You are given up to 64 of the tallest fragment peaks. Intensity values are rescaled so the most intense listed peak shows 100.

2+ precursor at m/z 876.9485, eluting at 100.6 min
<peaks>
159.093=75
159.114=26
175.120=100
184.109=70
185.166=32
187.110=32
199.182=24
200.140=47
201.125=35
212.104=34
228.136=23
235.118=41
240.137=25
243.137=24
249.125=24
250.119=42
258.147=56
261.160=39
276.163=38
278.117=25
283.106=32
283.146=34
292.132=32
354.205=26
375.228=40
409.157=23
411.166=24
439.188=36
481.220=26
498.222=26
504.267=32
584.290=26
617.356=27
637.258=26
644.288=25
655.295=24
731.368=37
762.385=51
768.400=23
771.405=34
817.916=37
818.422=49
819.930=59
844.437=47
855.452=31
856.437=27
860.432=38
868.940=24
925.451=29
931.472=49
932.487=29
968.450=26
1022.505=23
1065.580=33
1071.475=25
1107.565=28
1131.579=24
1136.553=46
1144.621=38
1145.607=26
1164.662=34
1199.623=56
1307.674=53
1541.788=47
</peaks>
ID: NPPHSIEDFVIEVEK - 0.99
Chemical formula: C79H121N19O26
Theoretical neutral mass: 1751.8730 Da
Mass error: +5.4 ppm
Matched intensity: 28%
Source protein: Salivary secreted ribonuclease (732881, Q1HQB1)
Protein's organism: Bombyx mori
Order not shown by the fragments: P3-H4, S5-I6, E7-V10, E14-K15
Fragment assignments: 184.109 [a2], 819.930 [y14(2+)], 258.147 [y2-18], 1307.674 [y11], 762.385 [y13-18(2+)], 1541.788 [y13], 1136.553 [b10], 375.228 [y3], 276.163 [y2], 212.104 [b2], 771.405 [y13(2+)], 504.267 [y4], 292.132 [b3-17], 1107.565 [y9], 617.356 [y5]

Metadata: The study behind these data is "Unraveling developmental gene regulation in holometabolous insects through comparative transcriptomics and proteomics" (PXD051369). The sample was obtained from Bombyx mori. Cryo-milled whole animals lysed in LDS/DTT, short NuPAGE gel run, in-gel trypsin digestion, C18 StageTips; 50 cm C18 nanoLC, Orbitrap Exploris 480, positive mode, top-20 DDA; MaxQuant LFQ. Sample conditions: material: whole animal; time: egg, freshly laid (white); stage: egg. Protease used: trypsin. Acquired on Orbitrap Exploris 480 with HCD.